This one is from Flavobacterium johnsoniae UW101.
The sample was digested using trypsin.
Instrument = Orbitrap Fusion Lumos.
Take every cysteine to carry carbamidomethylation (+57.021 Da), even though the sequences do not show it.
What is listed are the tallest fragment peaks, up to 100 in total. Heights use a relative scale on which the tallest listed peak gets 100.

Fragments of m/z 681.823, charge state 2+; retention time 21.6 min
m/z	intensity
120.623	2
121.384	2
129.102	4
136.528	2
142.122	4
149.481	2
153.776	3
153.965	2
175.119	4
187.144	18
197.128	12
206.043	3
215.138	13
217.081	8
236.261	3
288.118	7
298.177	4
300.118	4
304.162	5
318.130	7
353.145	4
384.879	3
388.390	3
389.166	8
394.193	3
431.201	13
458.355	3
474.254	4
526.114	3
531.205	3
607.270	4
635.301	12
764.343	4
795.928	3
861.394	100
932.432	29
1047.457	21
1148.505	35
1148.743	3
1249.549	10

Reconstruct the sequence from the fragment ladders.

The precursor ion at m/z 681.823 carries charge 2+, so its neutral mass is 1361.631 Da.

Beginning at water plus a proton (19.018), read the y ions from the C-terminus:
y1 175.119: +156.101 = R
y2 304.162: +129.043 = E
y ion 635.301: +331.139 = a stretch of undetermined residues
y ion 764.343: +129.042 = E
y ion 861.394: +97.051 = P
y ion 932.432: +71.038 = A
y ion 1047.457: +115.025 = D
y ion 1148.505: +101.048 = T
y ion 1249.549: +101.044 = T
Subtracting the last y ion from MH+: 113.09 = L/I

These singly charged ions give only part of the sequence: LTTDAPE[331.139]ER. Any L could be I.

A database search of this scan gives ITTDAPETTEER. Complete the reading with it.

- TTE: calculated 331.138, observed 331.139
Calculated mass 1361.631 Da; observed 1361.631 Da.

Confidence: near certain
Peak annotations: [(861.394, "y7"), (1148.505, "y10"), (932.432, "y8"), (1047.457, "y9"), (187.144, "a2"), (431.201, "y7 2+"), (215.138, "b2"), (635.301, "y5"), (197.128, "b2-H2O"), (1249.549, "y11"), (389.166, "int. TTDA"), (217.081, "int. TD"), (288.118, "int. TDA"), (318.130, "int. TTD"), (304.162, "y2"), (175.119, "y1"), (764.343, "y6"), (300.118, "int. TTD-H2O"), (298.177, "b3-H2O")]